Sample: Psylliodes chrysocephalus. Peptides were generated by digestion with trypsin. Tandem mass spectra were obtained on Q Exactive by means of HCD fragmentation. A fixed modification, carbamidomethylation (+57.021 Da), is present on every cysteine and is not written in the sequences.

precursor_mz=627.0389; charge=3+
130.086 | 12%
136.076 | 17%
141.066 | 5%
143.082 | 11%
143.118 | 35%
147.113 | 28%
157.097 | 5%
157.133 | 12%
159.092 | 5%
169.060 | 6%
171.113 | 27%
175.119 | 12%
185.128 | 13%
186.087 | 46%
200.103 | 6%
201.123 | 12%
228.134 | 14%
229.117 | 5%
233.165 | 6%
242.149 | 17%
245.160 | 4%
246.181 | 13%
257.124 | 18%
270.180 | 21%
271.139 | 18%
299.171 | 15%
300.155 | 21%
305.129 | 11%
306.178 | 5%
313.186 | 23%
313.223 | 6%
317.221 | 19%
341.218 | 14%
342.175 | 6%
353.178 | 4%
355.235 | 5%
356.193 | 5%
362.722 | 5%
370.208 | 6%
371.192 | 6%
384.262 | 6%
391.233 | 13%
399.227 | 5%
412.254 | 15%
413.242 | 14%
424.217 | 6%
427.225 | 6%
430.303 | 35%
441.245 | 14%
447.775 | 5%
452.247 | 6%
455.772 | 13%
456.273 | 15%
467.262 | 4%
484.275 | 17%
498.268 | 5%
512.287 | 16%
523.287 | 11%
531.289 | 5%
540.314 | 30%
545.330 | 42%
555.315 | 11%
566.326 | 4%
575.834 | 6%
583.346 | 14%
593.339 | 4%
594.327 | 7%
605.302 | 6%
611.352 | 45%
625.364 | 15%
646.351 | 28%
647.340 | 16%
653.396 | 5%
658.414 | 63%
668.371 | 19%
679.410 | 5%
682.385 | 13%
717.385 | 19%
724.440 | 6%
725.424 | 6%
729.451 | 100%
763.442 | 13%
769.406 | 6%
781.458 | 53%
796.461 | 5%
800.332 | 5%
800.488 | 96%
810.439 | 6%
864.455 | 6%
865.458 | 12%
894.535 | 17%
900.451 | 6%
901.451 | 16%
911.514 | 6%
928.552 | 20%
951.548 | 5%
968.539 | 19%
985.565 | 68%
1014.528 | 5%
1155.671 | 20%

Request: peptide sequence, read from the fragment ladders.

The 3+ precursor ion, m/z 627.0389, has neutral mass 1878.095 Da.

From the C-terminus, the y series, with water plus one proton (19.018) as its origin:
y1 147.113: +128.095 = K
y2 246.181: +99.068 = V
y3 317.221: +71.040 = A
y4 430.303: +113.082 = L/I
y5 545.330: +115.027 = D
y6 658.414: +113.084 = L/I
y7 729.451: +71.037 = A
y8 800.488: +71.037 = A
y9 928.552: +128.064 = Q
y10 985.565: +57.013 = G
y12 1155.671: +170.106 = a gap consistent with A + V, or G + L/I
Remaining mass between the last y ion and MH+: 723.43 = an unread stretch

b ions, from the N-terminus, starting at a proton (1.007):
b(n) 157.097: +156.090 = a gap consistent with R, or G + V
b(n) 270.180: +113.083 = L/I
b(n) 341.218: +71.038 = A
b(n) 412.254: +71.036 = A
b(n) 540.314: +128.060 = Q
b(n) 611.352: +71.038 = A
b(n) 724.440: +113.088 = L/I
b(n) 781.458: +57.018 = G
b(n) 894.535: +113.077 = L/I

The steps fix (156.090 Da)LAAQALGLGQAALDLAVK, where a mass stands for residues that they leave open. I and L are not distinguished.

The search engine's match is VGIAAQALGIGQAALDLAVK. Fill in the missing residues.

Gap 156.090 -> VG (156.090)
Calculated mass 1878.094 Da; observed 1878.095 Da.

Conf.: almost certain
Peaks accounted for: 130.09 [y1-NH3] | 143.08 [internal AA] | 143.12 [internal GI-CO] | 147.11 [y1] | 157.10 [b2] | 157.13 [internal IA-CO] | 171.11 [internal GI] | 185.13 [internal IA] | 186.09 [internal GQ] | 200.10 [internal AQ] | 201.12 [internal LD-CO] | 228.13 [internal GIG] | 229.12 [internal LD] | 242.15 [internal GIA] | 246.18 [y2] | 257.12 [internal GQA] | 270.18 [b3] | 271.14 [internal AAQ] | 299.17 [internal IGQ] | 300.16 [internal ALD] | 313.19 [internal QAL] | 313.22 [a4] | 317.22 [y3] | 341.22 [b4] | 342.18 [internal AAQA] | 355.24 [internal ALGI] | 356.19 [internal GIGQ] | 370.21 [internal QALG] | 371.19 [internal AALD] | 384.26 [a5] | 399.23 [internal DLAV] | 412.25 [b5] | 413.24 [internal ALDL] | 430.30 [y4] | 455.77 [y9-H2O^2+] | 456.27 [y9-H2O^2+ M+1] | 523.29 [b6-NH3] | 540.31 [b6] | 545.33 [y5] | 593.34 [b7-H2O] | 594.33 [b7-NH3] | 611.35 [b7] | 658.41 [y6] | 724.44 [b8] | 725.42 [y15-H2O^2+] | 729.45 [y7] | 763.44 [b9-H2O] | 781.46 [b9] | 796.46 [y17-H2O^2+] | 800.49 [y8] | 894.54 [b10] | 911.51 [y9-NH3] | 928.55 [y9] | 968.54 [y10-NH3] | 985.57 [y10] | 1155.67 [y12]